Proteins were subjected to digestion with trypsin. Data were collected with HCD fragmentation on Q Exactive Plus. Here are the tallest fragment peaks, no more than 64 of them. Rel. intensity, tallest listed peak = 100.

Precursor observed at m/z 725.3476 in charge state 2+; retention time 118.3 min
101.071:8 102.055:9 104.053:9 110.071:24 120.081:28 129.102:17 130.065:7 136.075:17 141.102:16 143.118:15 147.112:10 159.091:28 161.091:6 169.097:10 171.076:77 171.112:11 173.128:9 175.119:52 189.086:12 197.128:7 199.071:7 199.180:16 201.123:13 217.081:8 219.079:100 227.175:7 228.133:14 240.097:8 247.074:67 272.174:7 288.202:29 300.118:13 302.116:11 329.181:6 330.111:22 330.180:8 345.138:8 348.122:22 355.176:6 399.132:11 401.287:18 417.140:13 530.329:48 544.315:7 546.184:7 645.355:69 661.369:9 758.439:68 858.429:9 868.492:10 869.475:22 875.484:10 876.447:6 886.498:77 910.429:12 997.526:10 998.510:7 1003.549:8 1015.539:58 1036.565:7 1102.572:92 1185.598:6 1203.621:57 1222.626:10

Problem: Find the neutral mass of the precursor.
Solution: 1448.681 Da, which is the difference m/z − 1.00728 multiplied by 2.

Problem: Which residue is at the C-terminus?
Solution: R, that is, arginine.

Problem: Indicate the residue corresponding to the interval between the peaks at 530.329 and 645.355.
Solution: The residue matching the gap of 115.026 is aspartate (D), residue mass 115.027.

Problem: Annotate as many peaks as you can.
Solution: 175.119 y1 +R, 288.202 y2 +L, 401.287 y3 +I, 530.329 y4 +E, 645.355 y5 +D, 758.439 y6 +L, 886.498 y7 +Q, 1015.539 y8 +E, 1102.572 y9 +S, 1203.621 y10 +T, 247.074 b2 +DM, 348.122 b3 +T, 868.492 y7-H2O, 869.475 y7-NH3, 997.526 y8-H2O, 998.510 y8-NH3, 1185.598 y10-H2O, 330.111 b3-H2O, 417.140 b4-H2O, 546.184 b5-H2O, 219.079 a2, 161.091 internal TS-CO, 171.076 internal TS-H2O, 189.086 internal TS, 199.071 internal SE-H2O, 199.180 internal IL-CO, 217.081 internal SE, 227.175 internal IL, 345.138 internal SEQ, 101.071 imm. Q, 102.055 imm. E, 104.053 imm. M

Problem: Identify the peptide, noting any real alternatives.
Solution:
- DMTSEQLDEILR (confidence 0.99)

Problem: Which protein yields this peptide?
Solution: Sodium/potassium-transporting ATPase subunit alpha-2 (Atp1a2, Q6PIE5), residues 669 to 680.

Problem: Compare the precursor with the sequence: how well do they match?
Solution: The theoretical value, m/z 725.3481, yields a relative error of -0.7 ppm.